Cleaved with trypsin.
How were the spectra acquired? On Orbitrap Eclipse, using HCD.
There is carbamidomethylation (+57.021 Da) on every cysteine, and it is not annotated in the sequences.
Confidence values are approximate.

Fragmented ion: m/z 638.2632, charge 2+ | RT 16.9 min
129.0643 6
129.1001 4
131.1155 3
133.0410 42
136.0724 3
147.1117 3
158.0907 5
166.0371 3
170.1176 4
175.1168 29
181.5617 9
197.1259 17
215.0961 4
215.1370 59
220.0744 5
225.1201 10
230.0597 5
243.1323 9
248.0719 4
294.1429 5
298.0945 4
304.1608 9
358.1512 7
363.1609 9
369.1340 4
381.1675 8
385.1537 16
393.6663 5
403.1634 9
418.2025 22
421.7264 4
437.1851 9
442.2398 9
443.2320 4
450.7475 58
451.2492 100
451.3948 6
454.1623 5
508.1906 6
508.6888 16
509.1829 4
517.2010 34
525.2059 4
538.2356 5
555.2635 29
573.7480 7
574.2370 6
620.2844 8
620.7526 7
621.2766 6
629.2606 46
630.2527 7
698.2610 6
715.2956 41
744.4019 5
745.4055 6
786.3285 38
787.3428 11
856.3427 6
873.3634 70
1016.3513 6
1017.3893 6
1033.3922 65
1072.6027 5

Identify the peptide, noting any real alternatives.
ELCSACHNER, very high

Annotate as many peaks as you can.
imm(C(cam)) = 133.0410, y1-NH3 = 158.0907, y1 = 175.1168, a2 = 215.1370, internal CS-CO = 220.0744, b2-H2O = 225.1201, internal CS-H2O = 230.0597, b2 = 243.1323, internal CS = 248.0719, internal CH = 298.0945, y2 = 304.1608, y5++ = 358.1512, internal ACH = 369.1340, b3-H2O = 385.1537, y6++ = 393.6663, b3 = 403.1634, y3 = 418.2025, y7++ = 437.1851, y8-H2O++ = 508.1906, y8-NH3++ = 508.6888, y8++ = 517.2010, y4-NH3 = 538.2356, y4 = 555.2635, y9++ = 573.7480, prec-H2O++ = 629.2606, y5-NH3 = 698.2610, y5 = 715.2956, y6 = 786.3285, y7-NH3 = 856.3427, y7 = 873.3634, y8-NH3 = 1016.3513, y8 = 1033.3922

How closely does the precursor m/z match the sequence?
Since the calculated m/z is 638.2639, the error works out to -1.1 ppm.

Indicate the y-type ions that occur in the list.
y1, y2, y3, y4, y5, y6, y7, y8 and y9.